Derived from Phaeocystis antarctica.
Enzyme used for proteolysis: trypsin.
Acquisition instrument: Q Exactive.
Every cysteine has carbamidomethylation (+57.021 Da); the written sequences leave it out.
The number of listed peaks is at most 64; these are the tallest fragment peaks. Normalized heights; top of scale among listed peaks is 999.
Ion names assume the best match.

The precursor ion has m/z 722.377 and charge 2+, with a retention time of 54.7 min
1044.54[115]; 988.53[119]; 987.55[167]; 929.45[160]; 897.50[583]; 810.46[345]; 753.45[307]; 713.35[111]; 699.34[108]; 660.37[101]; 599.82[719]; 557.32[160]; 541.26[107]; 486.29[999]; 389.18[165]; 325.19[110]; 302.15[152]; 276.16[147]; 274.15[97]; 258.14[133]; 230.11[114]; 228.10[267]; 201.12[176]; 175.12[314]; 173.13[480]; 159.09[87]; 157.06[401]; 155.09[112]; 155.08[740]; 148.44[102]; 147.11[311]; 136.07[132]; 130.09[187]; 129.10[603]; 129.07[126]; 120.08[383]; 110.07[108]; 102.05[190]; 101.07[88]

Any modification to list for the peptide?
No, nothing to report.

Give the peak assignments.
| m/z | ion |
|---|---|
| 147.11 | y_1+ |
| 276.16 | y_2+ |
| 486.29 | y_4+ |
| 557.32 | y_5+ |
| 753.45 | y_7+ |
| 810.46 | y_8+ |
| 897.50 | y_9+ |
| 599.82 | y_12++ |
| 129.10 | y_1-H2O+ |
| 130.09 | y_1-NH3+ |
| 258.14 | y_2-H2O+ |
| 157.06 | b_2-H2O+ |
| 228.10 | b_3-H2O+ |
| 155.08 | int PG |
| 302.15 | int PGF |
| 325.19 | int GPVA |
| 389.18 | int PGFS |
| 102.05 | imm E |
| 120.08 | imm F |

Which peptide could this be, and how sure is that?
SSAPGFSGPVAPLEK
Assignment confidence: 0.99

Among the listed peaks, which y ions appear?
y1, y2, y4, y5, y7, y8, y9 and y12.